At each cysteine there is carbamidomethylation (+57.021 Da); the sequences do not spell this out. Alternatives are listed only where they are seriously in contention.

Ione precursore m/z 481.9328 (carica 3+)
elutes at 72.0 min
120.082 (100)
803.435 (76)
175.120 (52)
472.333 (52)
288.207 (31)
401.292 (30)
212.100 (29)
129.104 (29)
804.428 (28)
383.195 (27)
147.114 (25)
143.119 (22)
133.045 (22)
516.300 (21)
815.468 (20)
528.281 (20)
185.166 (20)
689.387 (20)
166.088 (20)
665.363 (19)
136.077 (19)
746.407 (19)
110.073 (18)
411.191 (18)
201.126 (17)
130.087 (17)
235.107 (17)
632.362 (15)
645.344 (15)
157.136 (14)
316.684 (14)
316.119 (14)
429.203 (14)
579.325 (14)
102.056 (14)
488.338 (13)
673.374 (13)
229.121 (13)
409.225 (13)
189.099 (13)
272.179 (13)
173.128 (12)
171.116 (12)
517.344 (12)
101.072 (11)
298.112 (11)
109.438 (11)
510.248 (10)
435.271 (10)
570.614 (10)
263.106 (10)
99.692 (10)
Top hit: EEGIVLGGGCALLR, probability 0.99
Modifications: only the fixed ones
Calculated mass: 1442.7551 Da
Precursor error: +14.8 ppm
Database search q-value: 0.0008
From protein: 60 kDa heat shock protein, mitochondrial (HSPD1, P10809)
Residues: 433-446
Taxon: Homo sapiens
Observed mass: 1442.777 Da
Peptide ends: one end was not made by the enzyme
Interpreted peaks: 175.120 (y1); 288.207 (y2); 401.292 (y3); 472.333 (y4); 632.362 (y5); 316.684 (y5++); 689.387 (y6); 746.407 (y7); 803.435 (y8); 316.119 (b3); 429.203 (b4); 528.281 (b5); 298.112 (b3-H2O); 411.191 (b4-H2O); 102.056 (a1); 133.045 (C(cam) immonium)

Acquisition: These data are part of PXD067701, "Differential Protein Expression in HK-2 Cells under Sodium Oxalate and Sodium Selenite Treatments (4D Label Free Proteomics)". The sample material stems from Homo sapiens. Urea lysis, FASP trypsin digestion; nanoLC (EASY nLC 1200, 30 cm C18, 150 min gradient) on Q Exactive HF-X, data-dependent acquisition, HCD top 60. Digest: trypsin. Peptide fragmentation: HCD.